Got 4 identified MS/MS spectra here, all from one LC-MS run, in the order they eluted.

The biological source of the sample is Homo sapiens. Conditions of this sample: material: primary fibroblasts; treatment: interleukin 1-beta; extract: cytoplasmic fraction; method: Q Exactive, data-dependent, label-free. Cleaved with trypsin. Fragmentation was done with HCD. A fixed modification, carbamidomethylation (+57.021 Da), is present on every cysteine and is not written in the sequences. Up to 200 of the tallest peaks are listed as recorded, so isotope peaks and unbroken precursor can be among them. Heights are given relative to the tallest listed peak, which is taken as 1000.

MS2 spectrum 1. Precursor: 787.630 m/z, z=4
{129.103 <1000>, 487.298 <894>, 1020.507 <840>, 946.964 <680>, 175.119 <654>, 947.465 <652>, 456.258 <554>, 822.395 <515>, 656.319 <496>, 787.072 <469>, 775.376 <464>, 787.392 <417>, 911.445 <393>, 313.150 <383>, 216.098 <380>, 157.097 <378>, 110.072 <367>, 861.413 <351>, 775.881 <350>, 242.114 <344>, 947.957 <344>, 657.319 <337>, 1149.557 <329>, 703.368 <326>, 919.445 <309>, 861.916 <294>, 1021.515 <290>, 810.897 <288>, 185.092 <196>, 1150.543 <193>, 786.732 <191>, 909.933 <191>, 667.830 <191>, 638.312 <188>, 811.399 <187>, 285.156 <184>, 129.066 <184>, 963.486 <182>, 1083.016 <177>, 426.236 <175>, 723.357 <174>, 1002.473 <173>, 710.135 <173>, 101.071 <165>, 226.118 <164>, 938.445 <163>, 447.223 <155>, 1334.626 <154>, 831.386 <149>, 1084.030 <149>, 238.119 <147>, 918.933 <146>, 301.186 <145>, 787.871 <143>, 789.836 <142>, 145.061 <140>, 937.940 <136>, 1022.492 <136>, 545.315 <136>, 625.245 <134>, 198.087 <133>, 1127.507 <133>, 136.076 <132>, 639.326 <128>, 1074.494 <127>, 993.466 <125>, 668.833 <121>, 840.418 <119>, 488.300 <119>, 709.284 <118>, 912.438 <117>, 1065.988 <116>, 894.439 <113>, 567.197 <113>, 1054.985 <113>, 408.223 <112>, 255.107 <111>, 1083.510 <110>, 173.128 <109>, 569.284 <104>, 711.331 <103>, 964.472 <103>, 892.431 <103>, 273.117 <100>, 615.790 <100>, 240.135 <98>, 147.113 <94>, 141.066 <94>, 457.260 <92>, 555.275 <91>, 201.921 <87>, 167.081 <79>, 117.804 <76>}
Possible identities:
1) SPGALETPSAAGSQGNTASQGKEGPYSEPSKR selected as M+1 (prob. 0.85)
Modified residues: none
Molecular formula: C130H208N40O51
Backbone bonds with an ion: 21 of 31
Observed mass: 3146.491 Da (M+1 peak)
Explained peaks: y1 at 175.119, y4 at 487.298, y6 at 703.368, y8 at 963.486, y9 at 1020.507, y10 at 1149.557, y11++ at 639.326, y12++ at 667.830, y14++ at 775.376, y15++ at 810.897, y16++ at 861.413, y18++ at 946.964, y21++ at 1083.016, b2 at 185.092, b3 at 242.114, b4 at 313.150, b5 at 426.236, b6 at 555.275, b7 at 656.319, b9 at 840.418, b10 at 911.445, y13-NH3++ at 723.357, y17-NH3++ at 909.933, y18-H2O++ at 937.940, y19-NH3++ at 1002.473, y21-NH3++ at 1074.494, b2-H2O at 167.081, b5-H2O at 408.223, b7-H2O at 638.312, b9-H2O at 822.395, b11-H2O at 964.472, b23-H2O++ at 1054.985, a2 at 157.097, a4 at 285.156, internal GA at 129.066, internal GS at 145.061, internal SQ-H2O at 198.087, internal SQ at 216.098, internal PGA at 226.118, internal GSQ-H2O at 255.107, internal GSQ at 273.117, immonium Q at 101.071, immonium Y at 136.076, y4 M+1 at 488.300, b7 M+1 at 657.319, y14++ M+1 at 775.881, y15++ M+1 at 811.399, y16++ M+1 at 861.916, y18-H2O++ M+1 at 938.445, y18++ M+1 at 947.465, y9 M+1 at 1021.515, y21++ M+1 at 1083.510

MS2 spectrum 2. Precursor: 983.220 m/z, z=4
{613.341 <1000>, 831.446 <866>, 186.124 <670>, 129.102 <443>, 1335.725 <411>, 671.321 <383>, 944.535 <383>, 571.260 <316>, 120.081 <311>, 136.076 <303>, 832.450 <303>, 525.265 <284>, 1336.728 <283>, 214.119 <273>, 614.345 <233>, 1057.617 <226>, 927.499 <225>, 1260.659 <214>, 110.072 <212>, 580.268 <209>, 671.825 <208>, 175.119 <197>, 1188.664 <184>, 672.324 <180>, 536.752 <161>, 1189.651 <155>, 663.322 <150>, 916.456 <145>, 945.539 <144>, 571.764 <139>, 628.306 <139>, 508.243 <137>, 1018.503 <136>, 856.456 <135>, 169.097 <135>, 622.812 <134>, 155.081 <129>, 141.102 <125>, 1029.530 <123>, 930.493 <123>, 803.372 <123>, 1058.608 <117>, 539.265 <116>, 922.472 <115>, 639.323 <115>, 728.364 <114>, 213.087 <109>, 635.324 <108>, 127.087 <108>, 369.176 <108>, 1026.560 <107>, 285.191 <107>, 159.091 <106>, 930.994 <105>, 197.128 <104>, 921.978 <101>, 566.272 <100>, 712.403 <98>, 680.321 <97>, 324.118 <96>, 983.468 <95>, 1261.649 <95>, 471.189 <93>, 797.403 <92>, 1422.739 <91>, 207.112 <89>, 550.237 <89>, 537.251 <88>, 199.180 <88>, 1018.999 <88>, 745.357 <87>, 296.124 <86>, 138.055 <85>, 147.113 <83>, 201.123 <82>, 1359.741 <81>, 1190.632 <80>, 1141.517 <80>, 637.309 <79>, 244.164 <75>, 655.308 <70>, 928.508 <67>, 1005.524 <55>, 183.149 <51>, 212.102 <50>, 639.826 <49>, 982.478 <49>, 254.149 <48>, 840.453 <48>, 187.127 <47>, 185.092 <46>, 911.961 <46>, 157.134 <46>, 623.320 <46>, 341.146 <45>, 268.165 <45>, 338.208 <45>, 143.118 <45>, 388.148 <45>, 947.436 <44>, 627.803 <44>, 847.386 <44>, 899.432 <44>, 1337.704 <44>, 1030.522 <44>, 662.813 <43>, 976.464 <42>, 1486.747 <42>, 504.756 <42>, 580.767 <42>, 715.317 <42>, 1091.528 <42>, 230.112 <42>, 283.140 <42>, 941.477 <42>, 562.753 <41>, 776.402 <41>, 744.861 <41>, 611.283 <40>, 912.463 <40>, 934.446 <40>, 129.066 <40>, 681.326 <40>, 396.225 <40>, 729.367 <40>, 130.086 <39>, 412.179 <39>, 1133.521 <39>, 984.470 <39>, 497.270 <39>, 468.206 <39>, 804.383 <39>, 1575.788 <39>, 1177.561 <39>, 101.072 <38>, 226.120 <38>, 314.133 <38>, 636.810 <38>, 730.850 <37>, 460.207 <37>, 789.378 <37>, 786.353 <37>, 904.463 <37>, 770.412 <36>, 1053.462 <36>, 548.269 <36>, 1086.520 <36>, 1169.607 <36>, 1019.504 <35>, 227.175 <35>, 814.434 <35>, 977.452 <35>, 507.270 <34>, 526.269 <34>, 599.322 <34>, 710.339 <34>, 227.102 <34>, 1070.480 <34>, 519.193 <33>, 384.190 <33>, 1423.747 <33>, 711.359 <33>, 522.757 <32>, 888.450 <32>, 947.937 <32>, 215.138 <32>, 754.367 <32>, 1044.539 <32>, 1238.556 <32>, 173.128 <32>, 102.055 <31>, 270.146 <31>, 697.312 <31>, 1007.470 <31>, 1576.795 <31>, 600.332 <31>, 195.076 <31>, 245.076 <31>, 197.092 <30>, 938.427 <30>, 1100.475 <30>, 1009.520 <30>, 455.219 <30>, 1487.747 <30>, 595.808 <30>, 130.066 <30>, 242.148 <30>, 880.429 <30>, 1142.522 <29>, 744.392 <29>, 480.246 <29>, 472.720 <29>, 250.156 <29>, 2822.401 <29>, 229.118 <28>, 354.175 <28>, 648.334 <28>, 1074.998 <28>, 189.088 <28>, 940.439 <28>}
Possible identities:
1) QIIANHHMQSISFASGGDPDTAEYVAYVAKDPVNQR (prob. 0.90)
Modified residues: none
Molecular formula: C171H261N49O56S
Backbone bonds with an ion: 14 of 35
Observed mass: 3928.851 Da
Explained peaks: y1 at 175.119, y5 at 613.341, y6 at 728.364, y7 at 856.456, y8 at 927.499, y9 at 1026.560, y10 at 1189.651, y11 at 1260.659, y12 at 1359.741, y18++ at 1018.503, b2 at 242.148, b7 at 814.434, b13++ at 754.367, b23+++ at 803.372, y9-NH3 at 1009.520, b3-NH3 at 338.208, b7-NH3 at 797.403, b13-H2O++ at 745.357, a1 at 101.072, internal PDT-H2O at 296.124, internal PDT at 314.133, internal ANHH at 460.207, immonium E at 102.055, immonium H at 110.072, immonium F at 120.081, immonium Y at 136.076, y5 M+1 at 614.345, y6 M+1 at 729.367, y8 M+1 at 928.508, y18++ M+1 at 1018.999, y18++ M+2 at 1019.504

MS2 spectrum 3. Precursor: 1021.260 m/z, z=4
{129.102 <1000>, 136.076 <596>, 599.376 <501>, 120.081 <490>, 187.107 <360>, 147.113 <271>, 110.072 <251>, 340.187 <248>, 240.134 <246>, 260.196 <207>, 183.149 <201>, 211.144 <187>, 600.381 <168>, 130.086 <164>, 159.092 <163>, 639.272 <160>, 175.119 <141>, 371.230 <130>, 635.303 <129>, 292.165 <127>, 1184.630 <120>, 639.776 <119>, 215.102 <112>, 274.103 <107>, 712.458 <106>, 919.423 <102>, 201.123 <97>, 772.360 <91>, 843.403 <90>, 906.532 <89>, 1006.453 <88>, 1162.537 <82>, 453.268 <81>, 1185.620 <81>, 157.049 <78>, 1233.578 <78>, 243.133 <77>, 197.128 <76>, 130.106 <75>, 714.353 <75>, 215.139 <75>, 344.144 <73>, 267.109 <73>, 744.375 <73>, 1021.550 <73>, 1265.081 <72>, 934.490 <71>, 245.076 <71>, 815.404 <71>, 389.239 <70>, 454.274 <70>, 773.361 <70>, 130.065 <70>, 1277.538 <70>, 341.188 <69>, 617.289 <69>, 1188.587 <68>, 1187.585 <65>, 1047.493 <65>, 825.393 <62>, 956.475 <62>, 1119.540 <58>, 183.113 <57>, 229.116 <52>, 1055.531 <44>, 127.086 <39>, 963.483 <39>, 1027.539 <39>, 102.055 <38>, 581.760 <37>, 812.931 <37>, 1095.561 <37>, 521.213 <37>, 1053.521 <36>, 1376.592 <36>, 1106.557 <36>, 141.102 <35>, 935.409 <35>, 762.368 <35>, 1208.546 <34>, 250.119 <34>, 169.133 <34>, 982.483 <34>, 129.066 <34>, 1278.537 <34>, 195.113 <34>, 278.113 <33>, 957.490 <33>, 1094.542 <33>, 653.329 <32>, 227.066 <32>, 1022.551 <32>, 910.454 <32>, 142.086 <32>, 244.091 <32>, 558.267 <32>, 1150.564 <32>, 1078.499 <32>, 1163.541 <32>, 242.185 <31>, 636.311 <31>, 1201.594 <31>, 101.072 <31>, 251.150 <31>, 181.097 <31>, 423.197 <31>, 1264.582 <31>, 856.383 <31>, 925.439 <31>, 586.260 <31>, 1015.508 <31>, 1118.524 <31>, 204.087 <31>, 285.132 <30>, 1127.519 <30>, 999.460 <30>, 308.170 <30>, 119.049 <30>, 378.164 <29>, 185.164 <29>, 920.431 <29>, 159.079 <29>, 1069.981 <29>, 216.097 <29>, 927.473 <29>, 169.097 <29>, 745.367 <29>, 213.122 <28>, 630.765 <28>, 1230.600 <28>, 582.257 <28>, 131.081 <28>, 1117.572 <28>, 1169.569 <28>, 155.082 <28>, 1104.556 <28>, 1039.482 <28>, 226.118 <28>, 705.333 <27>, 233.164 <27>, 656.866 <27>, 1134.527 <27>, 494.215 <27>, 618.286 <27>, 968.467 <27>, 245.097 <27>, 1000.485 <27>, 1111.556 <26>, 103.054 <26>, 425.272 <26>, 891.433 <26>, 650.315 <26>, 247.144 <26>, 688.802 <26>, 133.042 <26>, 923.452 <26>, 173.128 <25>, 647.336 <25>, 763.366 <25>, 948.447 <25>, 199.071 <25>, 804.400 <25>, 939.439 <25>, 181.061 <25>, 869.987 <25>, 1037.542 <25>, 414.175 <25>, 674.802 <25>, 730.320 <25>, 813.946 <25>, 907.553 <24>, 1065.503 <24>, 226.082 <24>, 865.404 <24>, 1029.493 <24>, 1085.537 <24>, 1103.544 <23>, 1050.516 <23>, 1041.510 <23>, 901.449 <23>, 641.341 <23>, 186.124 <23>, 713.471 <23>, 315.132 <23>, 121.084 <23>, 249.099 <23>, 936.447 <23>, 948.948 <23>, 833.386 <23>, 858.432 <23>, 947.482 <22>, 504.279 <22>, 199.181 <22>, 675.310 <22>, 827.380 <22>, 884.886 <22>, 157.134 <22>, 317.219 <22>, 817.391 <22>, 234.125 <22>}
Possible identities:
1) DVYKEHFQDDVFNEKGWNYILEKYDGHLPIEIK (prob. 0.99)
Modified residues: none
Molecular formula: C190H273N45O56
Backbone bonds with an ion: 19 of 32
Observed mass: 4081.011 Da
Explained peaks: y1 at 147.113, y2 at 260.196, y3 at 389.239, y5 at 599.376, y6 at 712.458, y8 at 906.532, y10 at 1184.630, y11++ at 656.866, b2 at 215.102, b3 at 378.164, b5 at 635.303, b6 at 772.360, b7 at 919.423, b8 at 1047.493, b9++ at 581.760, b10 at 1277.538, b10++ at 639.272, b11++ at 688.802, b20++ at 1264.582, b26+++ at 1078.499, y1-H2O at 129.102, y1-NH3 at 130.086, y2-H2O at 242.185, y3-H2O at 371.230, b5-H2O at 617.289, b10-NH3++ at 630.765, a2 at 187.107, a7 at 891.433, internal LP-CO at 183.149, internal KG at 186.124, internal LP at 211.144, internal LE-CO at 215.139, internal QD-CO at 216.097, internal LE at 243.133, internal QD at 244.091, internal VF at 247.144, internal EH-H2O at 249.099, internal NY-CO at 250.119, internal HL at 251.150, internal EH at 267.109, internal NY at 278.113, internal HF at 285.132, internal YK at 292.165, internal GHL at 308.170, internal PIE at 340.187, internal EHF at 414.175, internal DGHL at 423.197, internal LPIE at 453.268, internal NYIL at 504.279, internal GWNY at 521.213, internal YKEH at 558.267, immonium Q at 101.072, immonium E at 102.055, immonium H at 110.072, immonium F at 120.081, immonium Y at 136.076, immonium W at 159.092, immonium F M+1 at 121.084, y1-H2O M+1 at 130.106, internal PIE M+1 at 341.188, b9++ M+1 at 582.257, y5 M+1 at 600.381, b5 M+1 at 636.311, b10++ M+1 at 639.776, b6 M+1 at 773.361, b7 M+1 at 920.431, b20++ M+1 at 1265.081, b10 M+1 at 1278.537

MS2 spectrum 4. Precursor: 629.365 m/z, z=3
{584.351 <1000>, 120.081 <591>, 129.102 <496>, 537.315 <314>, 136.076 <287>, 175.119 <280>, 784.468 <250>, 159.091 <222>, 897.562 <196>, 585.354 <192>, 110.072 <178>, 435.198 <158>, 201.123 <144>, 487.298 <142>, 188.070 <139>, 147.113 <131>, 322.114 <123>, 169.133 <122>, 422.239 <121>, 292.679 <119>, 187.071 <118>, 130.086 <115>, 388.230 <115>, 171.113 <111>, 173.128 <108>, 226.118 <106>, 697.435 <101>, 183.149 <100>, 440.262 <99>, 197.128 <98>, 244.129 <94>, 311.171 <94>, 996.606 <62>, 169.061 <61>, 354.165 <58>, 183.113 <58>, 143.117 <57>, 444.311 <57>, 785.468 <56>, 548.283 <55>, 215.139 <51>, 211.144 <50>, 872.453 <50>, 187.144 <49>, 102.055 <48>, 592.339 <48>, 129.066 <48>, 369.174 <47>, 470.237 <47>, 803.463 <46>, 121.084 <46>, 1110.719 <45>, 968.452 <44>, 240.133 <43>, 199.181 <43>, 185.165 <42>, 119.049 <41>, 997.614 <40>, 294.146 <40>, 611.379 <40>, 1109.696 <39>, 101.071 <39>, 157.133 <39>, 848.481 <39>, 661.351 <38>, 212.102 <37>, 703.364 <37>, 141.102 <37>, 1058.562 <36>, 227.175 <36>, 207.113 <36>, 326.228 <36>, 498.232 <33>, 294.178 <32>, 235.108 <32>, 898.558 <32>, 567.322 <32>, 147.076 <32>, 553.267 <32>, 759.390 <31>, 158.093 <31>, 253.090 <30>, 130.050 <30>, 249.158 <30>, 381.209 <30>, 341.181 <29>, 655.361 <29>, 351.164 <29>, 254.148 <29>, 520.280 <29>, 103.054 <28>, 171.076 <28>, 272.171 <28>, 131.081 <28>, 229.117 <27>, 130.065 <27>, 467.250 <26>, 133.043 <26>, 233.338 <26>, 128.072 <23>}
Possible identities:
1) EGLSFN(+0.98)KLVLSLPVNVR (prob. 0.95)
Modified residues: deamidation on N6
Molecular formula: C86H144N22O25
Backbone bonds with an ion: 8 of 16
Observed mass: 1885.073 Da
Explained peaks: y1 at 175.119, y3 at 388.230, y4 at 487.298, y5 at 584.351, y5++ at 292.679, y6 at 697.435, y7 at 784.468, y10 at 1109.696, b2 at 187.071, y1-NH3 at 158.093, y5-NH3 at 567.322, b2-H2O at 169.061, b4-H2O at 369.174, b8-H2O at 872.453, a1 at 102.055, internal PVN at 311.171, immonium F at 120.081, immonium F M+1 at 121.084, y5 M+1 at 585.354, y7 M+1 at 785.468